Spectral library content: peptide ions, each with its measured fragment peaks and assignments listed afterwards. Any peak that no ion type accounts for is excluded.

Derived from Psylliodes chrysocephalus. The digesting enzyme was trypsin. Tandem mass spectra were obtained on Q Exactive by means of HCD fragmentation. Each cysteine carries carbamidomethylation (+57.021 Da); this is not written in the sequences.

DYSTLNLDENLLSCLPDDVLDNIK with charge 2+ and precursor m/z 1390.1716
(228.1342, 50) <int. LN>
(251.1026, 69) <a2>
(260.1978, 54) <y2>
(279.0979, 84) <b2>
(348.1186, 56) <b3-H2O>
(374.2395, 125) <y3>
(449.1645, 155) <b4-H2O>
(489.2676, 187) <y4>
(540.2695, 27) <int. PDDVL>
(562.2484, 129) <b5-H2O>
(580.2648, 55) <b5>
(602.3517, 201) <y5>
(655.2957, 66) <int. PDDVLD>
(677.2814, 68) <b6-NH3>
(694.3047, 50) <b6>
(701.4208, 134) <y6>
(790.3659, 68) <b7-NH3>
(807.3903, 157) <b7>
(816.4492, 109) <y7>
(931.4623, 42) <y8>
(1010.5107, 54) <y9-H2O>
(1011.4992, 71) <y9-NH3>
(1028.5250, 999) <y9>
(1141.6130, 206) <y10>
(1260.5837, 55) <b11-H2O>
(1261.5714, 63) <b11-NH3>
(1278.5912, 184) <b11>
(1284.6268, 44) <y11-NH3>
(1301.6371, 241) <y11>
(1374.6550, 28) <b12-NH3>
(1501.7571, 346) <y13>
(1614.8490, 102) <y14>
(1728.8826, 91) <y15>
(1857.9343, 52) <y16>
(1972.9463, 131) <y17>
(2086.0146, 68) <y18>
(2200.0818, 45) <y19>
Confidence: confident, 99%

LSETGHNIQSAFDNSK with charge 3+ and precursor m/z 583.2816
(129.1026, 519) <y1-H2O>
(130.0863, 211) <y1-NH3>
(147.1126, 433) <y1>
(173.1285, 801) <a2>
(183.1134, 252) <b2-H2O>
(189.0872, 237) <int. SE-CO>
(201.1236, 999) <b2>
(217.0811, 273) <int. SE>
(234.1451, 299) <y2>
(312.1542, 158) <b3-H2O>
(348.1880, 411) <y3>
(463.2133, 343) <y4>
(610.2856, 613) <y5>
(630.7985, 190) <y11 2+>
(659.3117, 161) <y12 2+>
(681.3185, 281) <y6>
(701.3240, 155) <y13-NH3 2+>
(709.8372, 371) <y13 2+>
(739.3380, 291) <b7>
(765.3484, 295) <y14-H2O 2+>
(768.3544, 727) <y7>
(774.3547, 342) <y14 2+>
(808.8613, 201) <y15-H2O 2+>
(809.3685, 331) <y15-NH3 2+>
(817.8760, 934) <y15 2+>
(879.3849, 209) <y8-NH3>
(896.4109, 226) <y8>
(1123.5332, 255) <y10>
Confidence: confident, 99%

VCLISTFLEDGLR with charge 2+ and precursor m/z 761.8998
(120.0809, 187) <imm F>
(133.0429, 69) <imm C(cam)>
(143.1178, 91) <int. GL-CO>
(171.1126, 63) <int. GL>
(175.1190, 244) <y1>
(199.1805, 104) <int. LI-CO>
(201.1231, 165) <int. IS>
(227.1749, 60) <int. LI>
(232.1116, 156) <a2>
(246.1268, 127) <int. CL-CO>
(260.1063, 999) <b2>
(274.1218, 143) <int. CL>
(286.1405, 122) <int. DGL>
(288.2028, 114) <y2>
(345.2254, 327) <y3>
(373.1904, 700) <b3>
(387.2070, 102) <int. CLI>
(460.2520, 61) <y4>
(589.2941, 87) <y5>
(702.3785, 160) <y6>
(849.4474, 193) <y7>
(950.4933, 239) <y8>
(1037.5262, 983) <y9>
(1150.6090, 522) <y10>
(1263.6947, 408) <y11>
Confidence: confident, 99%